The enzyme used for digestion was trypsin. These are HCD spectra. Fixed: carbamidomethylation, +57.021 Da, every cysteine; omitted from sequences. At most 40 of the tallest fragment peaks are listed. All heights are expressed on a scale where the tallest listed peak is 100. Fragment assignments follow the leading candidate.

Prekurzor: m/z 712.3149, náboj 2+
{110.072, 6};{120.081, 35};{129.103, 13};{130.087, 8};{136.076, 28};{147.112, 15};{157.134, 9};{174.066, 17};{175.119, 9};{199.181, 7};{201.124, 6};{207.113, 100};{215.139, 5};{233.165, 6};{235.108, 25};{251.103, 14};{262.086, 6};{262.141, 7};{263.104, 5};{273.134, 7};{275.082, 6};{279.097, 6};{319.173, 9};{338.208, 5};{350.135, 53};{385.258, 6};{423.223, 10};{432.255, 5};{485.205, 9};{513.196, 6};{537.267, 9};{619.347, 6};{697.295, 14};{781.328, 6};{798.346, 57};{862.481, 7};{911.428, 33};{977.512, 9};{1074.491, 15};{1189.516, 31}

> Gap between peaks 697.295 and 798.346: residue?
A difference of 101.051 is observed; it matches threonine (T), residue mass 101.048.

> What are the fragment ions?
147.11 y1 +K
423.22 y3 +FE
537.27 y4 +N
697.30 y5 +C
798.35 y6 +T
911.43 y7 +I
1074.49 y8 +Y
1189.52 y9 +D
235.11 b2 +SF
350.14 b3 +D
513.20 b4 +Y
129.10 y1-H2O
130.09 y1-NH3
207.11 a2
485.21 a4
215.14 internal-IT
251.10 internal-DY-CO
262.09 internal-TC
263.10 internal-FD
275.08 internal-CN
279.10 internal-DY
120.08 imm. F
136.08 imm. Y

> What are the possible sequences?
SFDYITCNFEK, near certain, 99%

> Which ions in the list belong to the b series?
b2, b3 and b4.

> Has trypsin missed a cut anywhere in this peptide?
It has none.